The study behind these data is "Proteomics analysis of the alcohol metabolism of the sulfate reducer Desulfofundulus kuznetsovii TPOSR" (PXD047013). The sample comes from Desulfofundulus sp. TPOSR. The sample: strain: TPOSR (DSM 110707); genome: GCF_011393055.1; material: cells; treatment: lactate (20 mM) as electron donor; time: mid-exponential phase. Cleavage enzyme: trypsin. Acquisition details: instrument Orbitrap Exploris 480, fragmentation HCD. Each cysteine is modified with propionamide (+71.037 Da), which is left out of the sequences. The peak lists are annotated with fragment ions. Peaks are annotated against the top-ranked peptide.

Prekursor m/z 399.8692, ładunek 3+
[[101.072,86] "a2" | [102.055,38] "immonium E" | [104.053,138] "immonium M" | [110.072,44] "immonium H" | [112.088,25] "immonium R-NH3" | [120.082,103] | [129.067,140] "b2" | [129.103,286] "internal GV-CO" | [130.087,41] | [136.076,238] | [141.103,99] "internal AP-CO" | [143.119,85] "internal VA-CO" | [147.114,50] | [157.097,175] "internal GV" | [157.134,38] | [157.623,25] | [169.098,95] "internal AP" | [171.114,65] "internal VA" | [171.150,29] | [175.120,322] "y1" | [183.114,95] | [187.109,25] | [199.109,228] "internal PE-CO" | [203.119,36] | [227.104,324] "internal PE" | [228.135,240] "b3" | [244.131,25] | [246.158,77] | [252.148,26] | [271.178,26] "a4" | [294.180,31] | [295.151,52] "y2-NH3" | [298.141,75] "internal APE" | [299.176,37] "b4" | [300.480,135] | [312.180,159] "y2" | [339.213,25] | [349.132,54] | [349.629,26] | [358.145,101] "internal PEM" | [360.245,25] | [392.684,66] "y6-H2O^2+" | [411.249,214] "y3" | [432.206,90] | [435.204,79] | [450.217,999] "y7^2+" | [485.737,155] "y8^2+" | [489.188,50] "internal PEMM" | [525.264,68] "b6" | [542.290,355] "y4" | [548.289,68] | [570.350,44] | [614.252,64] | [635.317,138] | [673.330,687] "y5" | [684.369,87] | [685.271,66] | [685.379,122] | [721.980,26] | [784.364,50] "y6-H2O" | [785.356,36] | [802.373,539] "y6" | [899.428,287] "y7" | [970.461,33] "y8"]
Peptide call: AGVAPEMMVHR
Match confidence: 0.99
PTMs: none; Theoretical neutral mass: 1196.5794 Da; Precursor mass error: +5.3 ppm; Intensity explained: 77%; Observed mass: 1196.586 Da; Residues whose order the peaks leave open: A1-G2